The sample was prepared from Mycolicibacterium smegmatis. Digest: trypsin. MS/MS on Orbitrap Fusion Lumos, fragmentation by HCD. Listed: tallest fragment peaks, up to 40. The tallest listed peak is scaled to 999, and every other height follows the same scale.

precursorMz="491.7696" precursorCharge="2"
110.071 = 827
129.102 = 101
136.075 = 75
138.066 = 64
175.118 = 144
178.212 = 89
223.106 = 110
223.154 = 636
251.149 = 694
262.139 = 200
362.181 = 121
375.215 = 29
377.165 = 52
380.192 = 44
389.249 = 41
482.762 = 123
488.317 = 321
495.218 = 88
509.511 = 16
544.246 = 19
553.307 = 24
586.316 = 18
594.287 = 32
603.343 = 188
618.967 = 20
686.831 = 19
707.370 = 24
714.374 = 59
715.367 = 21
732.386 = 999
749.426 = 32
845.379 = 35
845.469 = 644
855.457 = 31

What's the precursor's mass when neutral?
Neutral mass: 981.525 Da; formula: (m/z − 1.00728) × 2.

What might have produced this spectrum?
HLEDVLTR (99%)

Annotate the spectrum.
immonium H at 110.071, y(1) at 175.118, a(2) at 223.154, b(2) at 251.149, b(3)-H2O at 362.181, b(3) at 380.192, y(3) at 389.249, precursor-H2O²⁺ at 482.762, y(4) at 488.317, b(4) at 495.218, y(5)-NH3 at 586.316, b(5) at 594.287, y(5) at 603.343, b(6) at 707.370, y(6)-H2O at 714.374, y(6) at 732.386, y(7) at 845.469

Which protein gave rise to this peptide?
Glycerol-3-phosphate dehydrogenase (MSMEG_6761, A0R730), residues 485 to 492; the same sequence is also encoded elsewhere (other genes: 1).

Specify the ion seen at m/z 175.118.
Peak at m/z 175.118, assigned y(1): the last residue (R), charge 1+.